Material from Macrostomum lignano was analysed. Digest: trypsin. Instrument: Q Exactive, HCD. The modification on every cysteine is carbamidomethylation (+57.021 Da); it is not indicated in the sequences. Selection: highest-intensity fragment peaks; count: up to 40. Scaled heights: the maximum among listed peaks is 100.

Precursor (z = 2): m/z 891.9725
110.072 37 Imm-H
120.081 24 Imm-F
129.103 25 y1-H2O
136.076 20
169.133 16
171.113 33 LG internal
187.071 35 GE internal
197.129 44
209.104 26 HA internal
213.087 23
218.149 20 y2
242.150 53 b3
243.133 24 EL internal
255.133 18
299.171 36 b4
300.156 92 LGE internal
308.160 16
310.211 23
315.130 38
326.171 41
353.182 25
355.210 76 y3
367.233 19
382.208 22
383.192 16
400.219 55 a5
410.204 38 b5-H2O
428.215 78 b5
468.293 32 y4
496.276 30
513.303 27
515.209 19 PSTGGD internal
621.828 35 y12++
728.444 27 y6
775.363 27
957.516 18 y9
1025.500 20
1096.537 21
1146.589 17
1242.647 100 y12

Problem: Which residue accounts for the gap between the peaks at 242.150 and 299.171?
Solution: Gap 57.021: glycine (G), residue mass 57.021.

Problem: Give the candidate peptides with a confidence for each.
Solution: GALGELPSTGGDLFIHAK (0.99)

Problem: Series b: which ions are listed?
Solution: b3, b4 and b5.

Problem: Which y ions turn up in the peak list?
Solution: y2, y3, y4, y6, y9 and y12.